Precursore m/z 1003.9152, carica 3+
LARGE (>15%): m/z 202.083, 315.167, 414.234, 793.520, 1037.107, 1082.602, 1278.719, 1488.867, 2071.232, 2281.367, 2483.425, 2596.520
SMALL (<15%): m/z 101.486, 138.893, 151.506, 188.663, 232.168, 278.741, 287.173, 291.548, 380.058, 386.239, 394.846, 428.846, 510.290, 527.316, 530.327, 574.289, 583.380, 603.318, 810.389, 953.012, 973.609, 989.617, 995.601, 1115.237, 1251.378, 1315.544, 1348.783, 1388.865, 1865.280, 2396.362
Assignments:
202.083: b2
287.173: a3
315.167: b3
386.239: a4
414.234: b4
510.290: b5-NH3
527.316: b5
583.380: PGAK(tmt) internal
793.520: PIPGAK(tmt) internal
1082.602: y10
1278.719: y12
1488.867: y14
2071.232: y18
2281.367: y20
2483.425: y22
2596.520: y23
Match: SNLVISDPIPGAK(tmt)PLPVPPELAPFVGR
P(correct): 90%
Modifications: a TMT 6/10/11-plex tag on K13; Elemental formula: C138[13C]4H230N33[15N]O37; Calculated mass: 3008.7266 Da; Precursor mass error: -0.9 ppm; Bond coverage: 9 of 26; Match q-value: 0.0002; From protein: BAR/IMD domain-containing adapter protein 2 (Baiap2, Q8BKX1); Protein positions: 264-290; Organism: Mus musculus; Residues whose order the peaks leave open: S1-N2, S6-D7, P8-I9, P10-K13, P14-L15, P16-V17, P18-R27

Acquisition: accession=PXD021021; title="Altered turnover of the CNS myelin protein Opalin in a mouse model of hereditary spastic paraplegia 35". This sample is of Mus musculus origin. Conditions of this sample: material: brain myelin; mixed conditions: wild type and FA2H knockout at 6, 13 and 17 months. Proteins were proteolysed with trypsin. The mass spectrometer used for acquisition was LTQ Orbitrap Velos. Fragments with a clear isotope pattern were recalculated as singly charged ions.